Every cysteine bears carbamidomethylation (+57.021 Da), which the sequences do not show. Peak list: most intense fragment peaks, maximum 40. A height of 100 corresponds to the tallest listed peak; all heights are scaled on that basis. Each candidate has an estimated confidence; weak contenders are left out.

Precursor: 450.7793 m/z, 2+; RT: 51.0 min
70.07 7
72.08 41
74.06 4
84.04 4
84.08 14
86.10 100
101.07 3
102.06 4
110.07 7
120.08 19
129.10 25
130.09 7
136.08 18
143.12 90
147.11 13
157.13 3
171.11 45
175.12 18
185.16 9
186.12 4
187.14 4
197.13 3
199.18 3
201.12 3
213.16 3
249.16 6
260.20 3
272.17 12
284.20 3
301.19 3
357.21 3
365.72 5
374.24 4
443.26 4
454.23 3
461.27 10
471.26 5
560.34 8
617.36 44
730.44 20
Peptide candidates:
- AVIGVSNLK, 99%
Mods: none | Elemental formula: C40H73N11O12 | Precursor error: +0.0 ppm | Explained intensity: 77% | Cleavages seen: 7 of 8 | Neutral mass: 899.544 Da
Interpreted peaks:
70.07 7 ?
72.08 41 immonium V
74.06 4 ?
84.04 4 ?
84.08 14 immonium K-NH3
86.10 100 immonium L/I
101.07 3 ?
102.06 4 ?
110.07 7 ?
120.08 19 ?
129.10 25 y1-H2O
130.09 7 y1-NH3
136.08 18 ?
143.12 90 a2
147.11 13 y1
157.13 3 ?
171.11 45 b2
175.12 18 ?
185.16 9 internal VI-CO
186.12 4 ?
187.14 4 ?
197.13 3 ?
199.18 3 ?
201.12 3 ?
213.16 3 internal VI
249.16 6 ?
260.20 3 y2
272.17 12 ?
284.20 3 b3
301.19 3 ?
357.21 3 y3-NH3
365.72 5 y7++
374.24 4 y3
443.26 4 y4-H2O
454.23 3 ?
461.27 10 y4
471.26 5 ?
560.34 8 y5
617.36 44 y6
730.44 20 y7

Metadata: Enzyme used for proteolysis: trypsin.